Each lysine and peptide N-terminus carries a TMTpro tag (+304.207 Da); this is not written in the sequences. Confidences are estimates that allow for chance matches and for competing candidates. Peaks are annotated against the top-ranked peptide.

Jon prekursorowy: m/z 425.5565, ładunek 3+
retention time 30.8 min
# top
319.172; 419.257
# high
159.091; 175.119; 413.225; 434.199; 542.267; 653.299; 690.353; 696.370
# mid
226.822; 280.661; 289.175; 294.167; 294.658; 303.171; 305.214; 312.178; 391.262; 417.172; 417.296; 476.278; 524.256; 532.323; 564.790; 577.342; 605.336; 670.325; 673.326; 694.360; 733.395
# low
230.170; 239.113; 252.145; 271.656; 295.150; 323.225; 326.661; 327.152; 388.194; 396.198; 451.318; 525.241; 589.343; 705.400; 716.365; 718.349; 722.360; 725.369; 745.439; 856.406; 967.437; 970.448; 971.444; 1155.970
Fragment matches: 175.119: y1 +R, 312.178: y2 +H, 413.225: y3 +T, 542.267: y4 +E, 670.325: y5 +Q, 856.406: y6 +W, 419.257: b1 +N, 605.336: b2 +W, 733.395: b3 +Q, 294.167: y2-H2O, 295.150: y2-NH3, 396.198: y3-NH3, 524.256: y4-H2O, 525.241: y4-NH3, 653.299: y5-NH3, 326.661: y5-H2O 2+, 327.152: y5-NH3 2+, 716.365: b3-NH3, 391.262: a1, 577.342: a2, 705.400: a3, 239.113: internal TH, 159.091: imm W, 305.214: whole tag
Candidate: NWQETHR
Reliability: near certain
Close rivals: -
Modified residues: only the fixed ones
Intensity explained: 56%
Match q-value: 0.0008
From protein: Uncharacterized protein (Bd2852, Q6MJC8)
Species: Bdellovibrio bacteriovorus
Order not fixed by the main ion series: none

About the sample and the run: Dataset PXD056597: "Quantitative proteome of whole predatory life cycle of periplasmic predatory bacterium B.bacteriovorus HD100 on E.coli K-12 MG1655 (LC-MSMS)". Sample: Bdellovibrio bacteriovorus HD100. Sample details: strain: HD100 and K-12 MG1655; material: cell pellet; genotype: wild type; medium: Ca/HEPES buffer. Proteins were cut into peptides with trypsin. Acquisition was done on Orbitrap Fusion Lumos.